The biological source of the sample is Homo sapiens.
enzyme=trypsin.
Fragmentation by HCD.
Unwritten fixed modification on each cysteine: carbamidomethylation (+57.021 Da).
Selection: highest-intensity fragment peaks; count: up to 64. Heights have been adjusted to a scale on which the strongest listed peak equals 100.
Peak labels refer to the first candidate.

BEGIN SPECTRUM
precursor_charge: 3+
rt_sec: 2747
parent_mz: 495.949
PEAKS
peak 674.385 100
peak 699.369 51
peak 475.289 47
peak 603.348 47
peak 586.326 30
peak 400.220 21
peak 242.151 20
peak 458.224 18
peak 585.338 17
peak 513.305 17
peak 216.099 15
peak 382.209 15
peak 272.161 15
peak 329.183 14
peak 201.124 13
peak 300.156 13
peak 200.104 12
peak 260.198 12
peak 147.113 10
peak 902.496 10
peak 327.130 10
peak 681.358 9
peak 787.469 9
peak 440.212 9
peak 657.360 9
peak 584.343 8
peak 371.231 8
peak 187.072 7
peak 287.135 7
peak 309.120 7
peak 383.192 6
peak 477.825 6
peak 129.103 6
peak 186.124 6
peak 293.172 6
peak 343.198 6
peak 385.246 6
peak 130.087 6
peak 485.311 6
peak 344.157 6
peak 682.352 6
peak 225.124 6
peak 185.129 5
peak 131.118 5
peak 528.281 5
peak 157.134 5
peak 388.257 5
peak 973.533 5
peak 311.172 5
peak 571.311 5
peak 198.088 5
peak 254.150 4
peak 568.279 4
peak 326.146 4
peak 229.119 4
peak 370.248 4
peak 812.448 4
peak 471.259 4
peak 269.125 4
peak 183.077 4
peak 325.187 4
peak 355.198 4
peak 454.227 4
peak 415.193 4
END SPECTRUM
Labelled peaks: 129.103 y1-18 | 130.087 y1-17 | 147.113 y1 | 157.134 internal AL-28 | 185.129 internal AL | 187.072 internal AD | 198.088 internal QS-18 | 200.104 internal AQ | 201.124 internal DI-28 | 216.099 internal QS | 225.124 b2-17 | 229.119 internal DI | 242.151 b2 | 254.150 internal SAL-18 | 260.198 y2 | 269.125 internal QSA-18 | 272.161 internal SAL | 287.135 internal QSA | 293.172 y5-18^2+ | 300.156 internal LAD | 311.172 b3-18 | 326.146 internal QSQ-18 | 329.183 b3 | 343.198 internal SALA | 344.157 internal QSQ | 370.248 y3-18 | 371.231 y3-17 | 382.209 b4-18 | 383.192 b4-17 | 388.257 y3 | 400.220 b4 | 415.193 internal AQSQ | 475.289 y4 | 485.311 a5 | 513.305 b5 | 584.343 b6 | 585.338 y5-18 | 586.326 y5-17 | 603.348 y5 | 657.360 y6-17 | 674.385 y6 | 681.358 b7-18 | 699.369 b7 | 787.469 y7 | 812.448 b8 | 902.496 y8 | 973.533 y9
Peptide call: IQSALADIAQSQLK
Confidence: 0.99
Calculated monoisotopic mass: 1484.8199 Da | Backbone bonds with an ion: 12 of 13 | Protein: Mediator of RNA polymerase II transcription subunit 21 (MED21, Q13503) | Residues: 118-131 | Protein's organism: Homo sapiens